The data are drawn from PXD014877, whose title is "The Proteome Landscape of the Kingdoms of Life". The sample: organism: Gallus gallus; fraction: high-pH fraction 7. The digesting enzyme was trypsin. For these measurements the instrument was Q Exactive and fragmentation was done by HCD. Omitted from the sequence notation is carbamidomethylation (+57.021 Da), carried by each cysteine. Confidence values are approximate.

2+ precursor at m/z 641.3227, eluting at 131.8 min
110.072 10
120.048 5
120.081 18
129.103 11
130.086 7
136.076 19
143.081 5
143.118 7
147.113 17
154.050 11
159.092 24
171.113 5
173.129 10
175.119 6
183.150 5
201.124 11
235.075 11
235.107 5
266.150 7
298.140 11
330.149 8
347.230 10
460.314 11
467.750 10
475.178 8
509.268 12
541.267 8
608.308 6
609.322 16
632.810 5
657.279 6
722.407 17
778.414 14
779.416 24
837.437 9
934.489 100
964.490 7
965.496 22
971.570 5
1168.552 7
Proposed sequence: ISM[Oxidation]PDFDLSLK 99%
PTMs: oxidation on M3
Calculated mass: 1280.6322 Da
Intensity explained: 58%
Precursor neutral mass: 1280.631 Da
Matched peaks: imm. F at 120.081, y1-H2O at 129.103, y1-NH3 at 130.086, y1 at 147.113, a2 at 173.129, b2 at 201.124, int. SM[Oxidation] at 235.075, b3-H2O at 330.149, y3 at 347.230, y4 at 460.314, y8 2+ at 467.750, y9-CH4SO 2+ at 509.268, y9 2+ at 541.267, parent-CH4SO 2+ at 609.322, parent-NH3 2+ at 632.810, y6 at 722.407, y7 at 837.437, y8 at 934.489, y10 at 1168.552